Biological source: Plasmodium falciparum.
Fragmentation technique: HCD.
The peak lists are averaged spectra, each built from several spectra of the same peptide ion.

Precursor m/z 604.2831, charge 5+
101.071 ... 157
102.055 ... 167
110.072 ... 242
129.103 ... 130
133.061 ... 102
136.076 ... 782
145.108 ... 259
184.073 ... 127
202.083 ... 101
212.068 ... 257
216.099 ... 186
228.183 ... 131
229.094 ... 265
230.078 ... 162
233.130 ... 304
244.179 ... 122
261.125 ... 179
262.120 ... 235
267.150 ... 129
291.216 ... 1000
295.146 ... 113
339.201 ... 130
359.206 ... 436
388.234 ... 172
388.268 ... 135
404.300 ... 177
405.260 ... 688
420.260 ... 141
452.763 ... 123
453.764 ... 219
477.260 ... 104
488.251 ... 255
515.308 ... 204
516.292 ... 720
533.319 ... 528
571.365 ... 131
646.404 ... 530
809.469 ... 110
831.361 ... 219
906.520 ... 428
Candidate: [+144.1021]-VDENNDNNNNNSSQFFNPYIQNK[+144.1021]
How sure: 90%
Modified residues: an iTRAQ 4-plex tag on the N-terminus and an iTRAQ 4-plex tag on K23
Monoisotopic mass: 3016.3791 Da
Bond coverage: 10 of 22
Explained peaks: immonium Q 101.071 | immonium E 102.055 | immonium Y 136.076 | whole tag 145.108 | NS-H2O internal 184.073 | NS internal 202.083 | SQ internal 216.099 | NN internal 229.094 | ND internal 230.078 | PY-CO internal 233.130 | b1 244.179 | PY internal 261.125 | FN internal 262.120 | FF-CO internal 267.150 | y1 291.216 | FF internal 295.146 | b2 359.206 | y2-NH3 388.234 | y2 405.260 | y6++ 453.764 | b3 488.251 | y3-H2O 515.308 | y3-NH3 516.292 | y3 533.319 | y4 646.404 | y5 809.469 | b6 831.361 | y6 906.520